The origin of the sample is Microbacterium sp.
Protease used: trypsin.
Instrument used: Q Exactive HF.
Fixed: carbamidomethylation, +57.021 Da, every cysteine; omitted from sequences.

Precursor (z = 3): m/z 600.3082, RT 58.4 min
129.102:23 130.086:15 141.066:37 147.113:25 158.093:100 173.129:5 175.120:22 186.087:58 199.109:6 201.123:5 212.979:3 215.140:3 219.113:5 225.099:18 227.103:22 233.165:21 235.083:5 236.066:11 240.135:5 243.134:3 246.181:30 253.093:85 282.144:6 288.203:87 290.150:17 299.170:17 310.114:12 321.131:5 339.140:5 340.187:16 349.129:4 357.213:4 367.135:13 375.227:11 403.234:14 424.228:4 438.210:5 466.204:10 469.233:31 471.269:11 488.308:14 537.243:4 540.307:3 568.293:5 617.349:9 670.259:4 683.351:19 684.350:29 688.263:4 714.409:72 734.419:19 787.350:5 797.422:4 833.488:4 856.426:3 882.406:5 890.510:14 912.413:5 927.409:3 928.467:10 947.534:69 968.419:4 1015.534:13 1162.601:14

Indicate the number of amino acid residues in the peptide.
It contains 16 residues.

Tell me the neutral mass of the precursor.
Computed: 1797.903 Da. Method: (m/z − 1.00728) × 3.

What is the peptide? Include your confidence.
  NAISNHFDSVPELEVK (confidence 0.90)

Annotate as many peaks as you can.
y1-H2O	129.102
y1-NH3	130.086
y1	147.113
a2	158.093
b2	186.087
y2	246.181
b3-NH3	282.144
b3	299.170
int SNH-H2O	321.131
int SNH	339.140
int PEL	340.187
y3-H2O	357.213
y3	375.227
int PELE	469.233
y4	488.308
y5	617.349
y6	714.409
b9-H2O	968.419
y9	1015.534
y10	1162.601
Further peaks fit a co-eluting peptide: FAALIPDGAPAR (2+, m/z 599.83): y1 175.120, b2 219.113, b3 290.150, b4 403.234, y5 471.269, y7 683.351